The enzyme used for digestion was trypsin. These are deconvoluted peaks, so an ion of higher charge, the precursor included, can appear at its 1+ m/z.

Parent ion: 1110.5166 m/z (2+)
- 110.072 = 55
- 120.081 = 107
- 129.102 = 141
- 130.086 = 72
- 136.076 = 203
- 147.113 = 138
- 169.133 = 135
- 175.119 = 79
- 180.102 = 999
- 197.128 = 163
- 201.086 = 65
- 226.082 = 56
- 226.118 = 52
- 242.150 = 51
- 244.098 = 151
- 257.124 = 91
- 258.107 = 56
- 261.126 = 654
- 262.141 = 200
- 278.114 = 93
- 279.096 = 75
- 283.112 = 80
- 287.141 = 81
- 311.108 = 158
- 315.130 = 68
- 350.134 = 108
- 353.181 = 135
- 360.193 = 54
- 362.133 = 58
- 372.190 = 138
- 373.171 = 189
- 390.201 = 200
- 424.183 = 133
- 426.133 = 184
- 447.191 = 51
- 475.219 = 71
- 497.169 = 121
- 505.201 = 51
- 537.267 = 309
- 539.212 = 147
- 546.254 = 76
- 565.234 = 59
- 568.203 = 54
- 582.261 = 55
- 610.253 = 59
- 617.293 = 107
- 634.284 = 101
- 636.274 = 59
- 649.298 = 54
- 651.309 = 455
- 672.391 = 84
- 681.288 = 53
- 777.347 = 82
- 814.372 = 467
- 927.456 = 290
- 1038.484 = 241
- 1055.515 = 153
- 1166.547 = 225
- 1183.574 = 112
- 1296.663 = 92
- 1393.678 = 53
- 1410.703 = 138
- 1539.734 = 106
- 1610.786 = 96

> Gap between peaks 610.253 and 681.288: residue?
The residue matching the gap of 71.035 is alanine (A), residue mass 71.037.

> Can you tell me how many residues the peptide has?
Its length is 18 residues.

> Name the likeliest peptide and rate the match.
LM[Oxidation]YDAAENIQQLYNFQDK
Confidence: almost certain, 99%

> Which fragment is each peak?
120.081 -> imm F, 129.102 -> y1-H2O, 130.086 -> y1-NH3, 136.076 -> imm Y, 147.113 -> y1, 197.128 -> b2-CH4SO, 201.086 -> int(AE), 242.150 -> int(IQ), 257.124 -> int(QQ), 258.107 -> int(DAA), 261.126 -> b2, 262.141 -> y2, 278.114 -> int(YN), 279.096 -> int(YD), 283.112 -> int(M[Oxidation]Y-CO), 311.108 -> int(M[Oxidation]Y), 315.130 -> int(AEN), 350.134 -> int(YDA), 360.193 -> b3-CH4SO, 372.190 -> y3-H2O, 373.171 -> y3-NH3, 390.201 -> y3, 426.133 -> int(M[Oxidation]YD), 475.219 -> b4-CH4SO, 497.169 -> int(M[Oxidation]YDA), 505.201 -> int(NFQD), 537.267 -> y4, 539.212 -> b4, 546.254 -> b5-CH4SO, 582.261 -> a5, 610.253 -> b5, 617.293 -> b6-CH4SO, 634.284 -> y5-NH3, 651.309 -> y5, 681.288 -> b6, 814.372 -> y6, 927.456 -> y7, 1038.484 -> y8-NH3, 1055.515 -> y8, 1166.547 -> y9-NH3, 1183.574 -> y9, 1296.663 -> y10, 1393.678 -> y11-NH3, 1410.703 -> y11, 1539.734 -> y12, 1610.786 -> y13